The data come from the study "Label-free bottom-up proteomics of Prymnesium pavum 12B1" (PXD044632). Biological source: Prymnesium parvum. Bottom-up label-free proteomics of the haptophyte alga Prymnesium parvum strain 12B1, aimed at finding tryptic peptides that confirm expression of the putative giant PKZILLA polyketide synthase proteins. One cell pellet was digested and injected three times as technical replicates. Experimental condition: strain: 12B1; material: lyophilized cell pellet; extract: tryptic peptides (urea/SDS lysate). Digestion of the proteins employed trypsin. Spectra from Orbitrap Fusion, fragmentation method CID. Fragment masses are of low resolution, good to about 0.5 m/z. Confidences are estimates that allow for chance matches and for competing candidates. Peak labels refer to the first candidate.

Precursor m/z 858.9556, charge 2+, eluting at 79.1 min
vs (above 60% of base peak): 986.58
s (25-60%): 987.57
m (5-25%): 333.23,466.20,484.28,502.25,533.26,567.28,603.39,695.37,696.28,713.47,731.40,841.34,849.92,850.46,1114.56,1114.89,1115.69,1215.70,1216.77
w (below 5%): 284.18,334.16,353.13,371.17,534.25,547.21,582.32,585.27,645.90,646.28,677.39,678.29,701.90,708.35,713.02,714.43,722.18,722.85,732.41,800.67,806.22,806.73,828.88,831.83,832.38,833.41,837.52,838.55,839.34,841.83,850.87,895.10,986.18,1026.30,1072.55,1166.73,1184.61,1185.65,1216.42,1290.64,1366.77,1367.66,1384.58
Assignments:
y(10) 986.58
y(10) isotope 987.57
b(7) 731.40
y(12) 1215.70
b(7)-18 713.47
b(5)-18 484.28
y(5) 533.26
y(11) 1114.56
b(6) 603.39
y(3) 333.23
b(5) 502.25
b(6)-18 585.27
b(12) 1184.61
b(7) isotope 732.41
b(4)-18 371.17
y(6) 646.28
b(14)-18 1366.77
b(12) isotope 1185.65
b(3)-18 284.18
y(5) isotope 534.25
Sequences that fit:
  STLSITQPDGAITVSAR (prob. 0.99)
Chemical formula: C72H125N21O27
Calculated monoisotopic mass: 1715.9054 Da
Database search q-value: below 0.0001
Taxon: Prymnesium parvum
Precursor neutral mass: 1715.897 Da
Residues the ladder does not order: S1-I5, P8-A11, T13-V14, S15-R17